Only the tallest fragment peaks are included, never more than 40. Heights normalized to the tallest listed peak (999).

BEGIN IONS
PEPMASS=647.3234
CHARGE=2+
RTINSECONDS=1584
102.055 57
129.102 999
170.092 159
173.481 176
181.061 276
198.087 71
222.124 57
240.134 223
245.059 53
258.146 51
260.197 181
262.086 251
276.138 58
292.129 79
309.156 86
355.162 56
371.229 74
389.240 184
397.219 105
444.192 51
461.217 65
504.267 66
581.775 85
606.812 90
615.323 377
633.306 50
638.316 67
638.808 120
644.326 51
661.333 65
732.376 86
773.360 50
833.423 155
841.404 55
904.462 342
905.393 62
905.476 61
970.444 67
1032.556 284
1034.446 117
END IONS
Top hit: NM[+15.9949]KATVEDEKL (very strong, 99%)
Mods: oxidation on M2
Calculated monoisotopic mass: 1292.6282 Da
Precursor error: +3.1 ppm
Bonds covered: 9 of 10
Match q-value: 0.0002
Organism: Homo sapiens
Observed mass: 1292.632 Da
Stretches of unproven order: N1-M2
Ions assigned: 102.055 [immonium E] | 198.087 [b2-CH4SO] | 240.134 [internal EK-H2O] | 245.059 [b2-NH3] | 258.146 [internal EK] | 260.197 [y2] | 262.086 [b2] | 276.138 [internal M[+15.9949]K] | 371.229 [y3-H2O] | 389.240 [y3] | 397.219 [b4-CH4SO] | 444.192 [b4-NH3] | 461.217 [b4] | 504.267 [y4] | 581.775 [b10++] | 615.323 [precursor-CH4SO++] | 633.306 [y5] | 638.316 [precursor-H2O++] | 638.808 [precursor-NH3++] | 661.333 [b6] | 732.376 [y6] | 833.423 [y7] | 841.404 [b8-CH4SO] | 904.462 [y8] | 970.444 [b9-CH4SO] | 1032.556 [y9] | 1034.446 [b9]

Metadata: Source organism: Homo sapiens. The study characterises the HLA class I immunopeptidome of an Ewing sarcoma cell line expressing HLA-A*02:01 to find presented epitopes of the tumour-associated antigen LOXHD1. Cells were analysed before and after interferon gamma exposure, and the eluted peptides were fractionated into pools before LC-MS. Sample details: run type: fraction series; strain: SK-N-MC expressing HLA-A*02:01; material: cells; health: Ewing sarcoma; treatment: interferon gamma; dose: 100 IU/mL; time: 24 h; extract: HLA class I peptides (bb7.2 immunoprecipitation); fraction: 5. Protease treatment was omitted before the peptides were measured. The spectra come from Orbitrap Fusion, and fragmentation was by HCD.